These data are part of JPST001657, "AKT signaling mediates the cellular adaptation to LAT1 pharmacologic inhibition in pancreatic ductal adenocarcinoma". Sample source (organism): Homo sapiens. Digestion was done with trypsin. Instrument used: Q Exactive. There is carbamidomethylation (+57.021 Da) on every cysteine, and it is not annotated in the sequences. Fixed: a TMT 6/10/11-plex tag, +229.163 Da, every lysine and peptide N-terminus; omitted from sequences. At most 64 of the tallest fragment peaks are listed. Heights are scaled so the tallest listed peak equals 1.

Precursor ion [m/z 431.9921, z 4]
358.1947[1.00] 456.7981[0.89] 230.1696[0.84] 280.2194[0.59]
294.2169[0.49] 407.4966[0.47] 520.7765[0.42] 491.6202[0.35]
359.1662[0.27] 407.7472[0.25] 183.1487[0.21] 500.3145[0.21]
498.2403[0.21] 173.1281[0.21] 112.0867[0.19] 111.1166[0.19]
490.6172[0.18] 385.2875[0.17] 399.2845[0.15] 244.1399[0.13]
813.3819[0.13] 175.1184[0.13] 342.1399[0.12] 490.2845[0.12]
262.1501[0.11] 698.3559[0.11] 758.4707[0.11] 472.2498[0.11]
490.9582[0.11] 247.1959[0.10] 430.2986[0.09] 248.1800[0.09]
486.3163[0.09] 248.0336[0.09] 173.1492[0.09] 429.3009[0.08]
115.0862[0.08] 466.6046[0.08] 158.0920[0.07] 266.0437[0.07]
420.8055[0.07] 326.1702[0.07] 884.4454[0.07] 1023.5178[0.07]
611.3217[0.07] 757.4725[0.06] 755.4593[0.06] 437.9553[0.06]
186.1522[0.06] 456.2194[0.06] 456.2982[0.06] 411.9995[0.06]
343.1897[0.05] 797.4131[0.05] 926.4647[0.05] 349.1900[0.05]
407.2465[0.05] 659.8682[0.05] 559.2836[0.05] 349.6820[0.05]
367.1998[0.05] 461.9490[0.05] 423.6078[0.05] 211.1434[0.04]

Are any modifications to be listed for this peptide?
Yes, list phosphorylation on S9.

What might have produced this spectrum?
KPIDSLRDS[Phospho]R
Assignment confidence: 98%

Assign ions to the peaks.
112.0867 is Imm-R-NH3; 158.0920 is y1-NH3; 175.1184 is y1; 183.1487 is int(PI-CO); 211.1434 is int(PI); 230.1696 is intact tag; 244.1399 is y2-H3PO4; 294.2169 is b1^2+; 326.1702 is int(PID); 358.1947 is y6-H3PO4^2+; 359.1662 is y3-H3PO4; 399.2845 is b3^2+; 407.4966 is precursor-H3PO4^4+; 407.7472 is precursor-H3PO4^4+ M+1; 423.6078 is b7^3+; 456.7981 is b4^2+; 461.9490 is b8^3+; 472.2498 is y8-H3PO4^2+; 500.3145 is b5^2+; 520.7765 is y9-H3PO4^2+

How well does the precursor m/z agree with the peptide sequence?
The computed m/z is 431.9920; the error is therefore +0.3 ppm.

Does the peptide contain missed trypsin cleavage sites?
No cut occurred after R7, so the count is 1.

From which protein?
Serine/arginine repetitive matrix protein 2 (SRRM2, Q9UQ35), residues 2680 to 2689.